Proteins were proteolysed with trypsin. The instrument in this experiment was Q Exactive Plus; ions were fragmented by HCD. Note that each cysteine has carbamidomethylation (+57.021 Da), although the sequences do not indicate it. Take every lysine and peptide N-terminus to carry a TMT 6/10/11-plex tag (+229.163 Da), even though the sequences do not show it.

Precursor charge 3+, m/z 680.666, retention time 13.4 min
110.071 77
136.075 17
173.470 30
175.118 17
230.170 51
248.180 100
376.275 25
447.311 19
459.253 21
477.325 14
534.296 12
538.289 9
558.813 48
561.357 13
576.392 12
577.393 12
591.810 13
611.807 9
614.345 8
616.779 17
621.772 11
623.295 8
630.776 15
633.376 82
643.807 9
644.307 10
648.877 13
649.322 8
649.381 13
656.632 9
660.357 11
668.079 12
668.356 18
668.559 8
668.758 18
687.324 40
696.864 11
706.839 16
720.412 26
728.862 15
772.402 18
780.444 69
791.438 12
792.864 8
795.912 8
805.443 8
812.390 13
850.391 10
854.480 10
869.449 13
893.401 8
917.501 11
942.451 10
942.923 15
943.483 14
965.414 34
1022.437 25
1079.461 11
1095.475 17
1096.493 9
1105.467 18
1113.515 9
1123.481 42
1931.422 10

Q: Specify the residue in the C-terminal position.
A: The residue is lysine (K).

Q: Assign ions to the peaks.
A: 110.071 = immonium H; 136.075 = immonium Y; 230.170 = tag ion; 376.275 = y1; 447.311 = y2; 459.253 = y6++; 538.289 = y8++; 621.772 = b12-H2O++; 630.776 = b12++; 633.376 = y4; 687.324 = b7; 780.444 = y5; 850.391 = b8; 917.501 = y6; 965.414 = b9; 1022.437 = b10; 1105.467 = b11-H2O; 1123.481 = b11

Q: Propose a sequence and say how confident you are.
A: {"GGGGGGDYDGTHFGEAK": "high"}